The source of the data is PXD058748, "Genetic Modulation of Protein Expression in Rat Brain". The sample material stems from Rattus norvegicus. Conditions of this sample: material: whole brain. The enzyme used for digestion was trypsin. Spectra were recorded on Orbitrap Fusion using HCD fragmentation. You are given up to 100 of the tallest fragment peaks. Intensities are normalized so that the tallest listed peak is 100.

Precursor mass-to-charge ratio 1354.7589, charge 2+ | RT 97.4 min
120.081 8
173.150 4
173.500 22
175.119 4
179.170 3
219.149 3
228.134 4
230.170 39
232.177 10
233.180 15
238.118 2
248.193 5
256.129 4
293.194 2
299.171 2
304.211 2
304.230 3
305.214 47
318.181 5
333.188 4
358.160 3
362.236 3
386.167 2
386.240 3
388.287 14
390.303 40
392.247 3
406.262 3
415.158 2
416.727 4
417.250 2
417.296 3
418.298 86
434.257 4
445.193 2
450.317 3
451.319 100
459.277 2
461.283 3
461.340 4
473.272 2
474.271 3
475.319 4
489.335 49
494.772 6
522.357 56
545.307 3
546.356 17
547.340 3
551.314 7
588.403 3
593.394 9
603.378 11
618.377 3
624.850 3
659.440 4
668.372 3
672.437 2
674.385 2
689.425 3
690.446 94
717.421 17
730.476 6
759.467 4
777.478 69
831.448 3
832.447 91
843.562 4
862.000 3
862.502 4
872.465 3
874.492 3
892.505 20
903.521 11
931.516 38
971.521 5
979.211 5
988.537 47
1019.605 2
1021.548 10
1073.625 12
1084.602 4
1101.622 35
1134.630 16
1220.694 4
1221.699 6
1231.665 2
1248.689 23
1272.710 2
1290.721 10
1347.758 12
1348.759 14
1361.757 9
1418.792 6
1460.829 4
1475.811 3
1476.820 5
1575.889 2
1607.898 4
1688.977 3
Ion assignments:
m/z 120.081: imm. F
m/z 228.134: int. VAG
m/z 238.118: int. SPA-H2O
m/z 256.129: int. SPA
m/z 305.214: tag ion
m/z 318.181: int. GIF
m/z 358.160: int. LED
m/z 386.167: int. GNDV
m/z 390.303: a1
m/z 417.250: int. VGIF
m/z 418.298: b1
m/z 445.193: int. LEDS
m/z 451.319: y1
m/z 461.340: a2
m/z 489.335: b2
m/z 522.357: y2
m/z 546.356: b3
m/z 593.394: y3
m/z 603.378: b4
m/z 672.437: y4-H2O
m/z 689.425: a5
m/z 690.446: y4
m/z 717.421: b5
m/z 759.467: y5-H2O
m/z 777.478: y5
m/z 832.447: b6
m/z 874.492: y6-H2O
m/z 892.505: y6
m/z 903.521: a7
m/z 931.516: b7
m/z 988.537: b8
m/z 1021.548: y7
m/z 1073.625: a9
m/z 1084.602: b9-NH3
m/z 1101.622: b9
m/z 1134.630: y8
m/z 1220.694: a10
m/z 1221.699: a10 M+1
m/z 1231.665: b10-NH3
m/z 1248.689: b10
m/z 1272.710: y10-H2O
m/z 1290.721: y10
m/z 1347.758: b11
m/z 1348.759: b11 M+1
m/z 1361.757: y11
m/z 1418.792: b12
m/z 1460.829: y12
m/z 1475.811: b13
m/z 1476.820: b13 M+1
m/z 1607.898: y13
Putative IDs: {"(tmtpro)-LAGGNDVGIFVAGVLEDSPAAK(tmtpro)": "99%"}
Precursor error: -0.3 ppm
Matched intensity: 80%
Bonds covered: 21 of 21
Protein: Tight junction protein ZO-1 (Tjp1, A0A0G2K2P5)
Protein's organism: Rattus norvegicus
Order not shown by the fragments: none